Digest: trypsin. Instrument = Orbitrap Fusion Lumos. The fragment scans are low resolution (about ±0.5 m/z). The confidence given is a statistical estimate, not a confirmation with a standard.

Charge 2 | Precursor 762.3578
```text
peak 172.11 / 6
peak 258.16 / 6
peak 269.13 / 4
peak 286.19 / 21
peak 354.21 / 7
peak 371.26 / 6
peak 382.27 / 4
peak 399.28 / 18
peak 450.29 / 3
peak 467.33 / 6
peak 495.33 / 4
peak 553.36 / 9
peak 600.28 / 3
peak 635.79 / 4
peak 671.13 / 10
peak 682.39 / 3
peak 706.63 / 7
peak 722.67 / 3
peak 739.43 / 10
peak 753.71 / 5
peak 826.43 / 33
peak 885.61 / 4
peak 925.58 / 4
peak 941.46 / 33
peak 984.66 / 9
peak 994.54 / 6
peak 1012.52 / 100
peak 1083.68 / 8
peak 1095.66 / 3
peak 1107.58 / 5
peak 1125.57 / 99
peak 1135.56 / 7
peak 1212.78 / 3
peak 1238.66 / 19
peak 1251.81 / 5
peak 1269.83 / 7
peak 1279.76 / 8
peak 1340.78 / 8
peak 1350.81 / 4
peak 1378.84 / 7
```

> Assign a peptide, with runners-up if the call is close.
NGNIIADSGEGYASR
Posterior probability: 99%

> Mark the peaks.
[(553.36, "y5"), (682.39, "y6"), (739.43, "y7"), (826.43, "y8"), (941.46, "y9"), (1012.52, "y10"), (1125.57, "y11"), (1238.66, "y12"), (172.11, "b2"), (286.19, "b3"), (399.28, "b4"), (994.54, "y10-H2O"), (1107.58, "y11-H2O"), (269.13, "b3-NH3"), (382.27, "b4-NH3"), (495.33, "b5-NH3"), (258.16, "a3"), (371.26, "a4")]

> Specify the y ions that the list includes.
y5, y6, y7, y8, y9, y10, y11 and y12.

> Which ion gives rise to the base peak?
Assignment for m/z 1012.52: y10, i.e. the last 10 residues (ADSGEGYASR), charge 1+.

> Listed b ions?
b2, b3 and b4.

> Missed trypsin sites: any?
No.